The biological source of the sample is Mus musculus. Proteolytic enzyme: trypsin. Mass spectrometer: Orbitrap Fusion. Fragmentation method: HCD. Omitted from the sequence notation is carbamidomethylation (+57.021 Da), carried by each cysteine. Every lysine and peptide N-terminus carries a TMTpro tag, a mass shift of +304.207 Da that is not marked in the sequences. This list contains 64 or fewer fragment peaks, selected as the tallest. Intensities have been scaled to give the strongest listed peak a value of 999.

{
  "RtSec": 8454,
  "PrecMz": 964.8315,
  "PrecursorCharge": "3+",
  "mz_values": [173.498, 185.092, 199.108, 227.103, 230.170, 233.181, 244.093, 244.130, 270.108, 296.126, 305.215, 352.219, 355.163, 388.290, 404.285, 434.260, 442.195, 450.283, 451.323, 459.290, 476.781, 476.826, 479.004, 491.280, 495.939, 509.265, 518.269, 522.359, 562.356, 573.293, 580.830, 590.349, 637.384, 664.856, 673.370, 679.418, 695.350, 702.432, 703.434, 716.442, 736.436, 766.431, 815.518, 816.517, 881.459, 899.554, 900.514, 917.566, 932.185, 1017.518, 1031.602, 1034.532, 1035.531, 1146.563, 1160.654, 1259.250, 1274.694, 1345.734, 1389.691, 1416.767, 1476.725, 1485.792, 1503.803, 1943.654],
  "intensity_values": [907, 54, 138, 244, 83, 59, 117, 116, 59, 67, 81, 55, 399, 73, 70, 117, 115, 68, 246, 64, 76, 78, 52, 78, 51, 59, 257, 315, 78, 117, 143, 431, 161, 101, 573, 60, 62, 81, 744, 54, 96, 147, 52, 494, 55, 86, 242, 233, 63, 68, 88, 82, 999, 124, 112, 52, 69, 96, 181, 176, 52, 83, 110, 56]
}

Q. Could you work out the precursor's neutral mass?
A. The calculation (m/z − 1.00728) × 3 returns 2891.473 Da.

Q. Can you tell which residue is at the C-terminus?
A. It is lysine (K).

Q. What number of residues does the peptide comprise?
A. It contains 22 residues.

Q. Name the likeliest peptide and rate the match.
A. EGVILTNENAASPEQPGDEDAK [high, 99%]

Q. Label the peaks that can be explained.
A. {"451.323": "y1", "522.359": "y2", "637.384": "y3", "766.431": "y4", "881.459": "y5", "1035.531": "y7", "518.269": "y7++", "1389.691": "y10", "695.350": "y10++", "1476.725": "y11", "434.260": "b1", "491.280": "b2", "590.349": "b3", "703.434": "b4", "816.517": "b5", "917.566": "b6", "1031.602": "b7", "1160.654": "b8", "1274.694": "b9", "1345.734": "b10", "1416.767": "b11", "1503.803": "b12", "1017.518": "y7-H2O", "509.265": "y7-H2O++", "1146.563": "y8-NH3", "573.293": "y8-H2O++", "899.554": "b6-H2O", "1485.792": "b12-H2O", "562.356": "a3", "185.092": "int. SP", "199.108": "int. PE-CO", "227.103": "int. PE", "244.093": "int. NE", "270.108": "int. PGD", "355.163": "int. PEQ", "442.195": "int. SPEQ", "305.215": "intact tag"}

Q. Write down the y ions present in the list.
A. y1, y2, y3, y4, y5, y7, y10 and y11.

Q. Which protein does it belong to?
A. RNA cytosine C(5)-methyltransferase NSUN2 (Nsun2, Q1HFZ0), residues 712 to 733.

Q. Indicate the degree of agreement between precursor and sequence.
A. Compared with the calculated m/z (964.8288), the error amounts to +2.8 ppm.

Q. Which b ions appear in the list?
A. b1, b2, b3, b4, b5, b6, b7, b8, b9, b10, b11 and b12.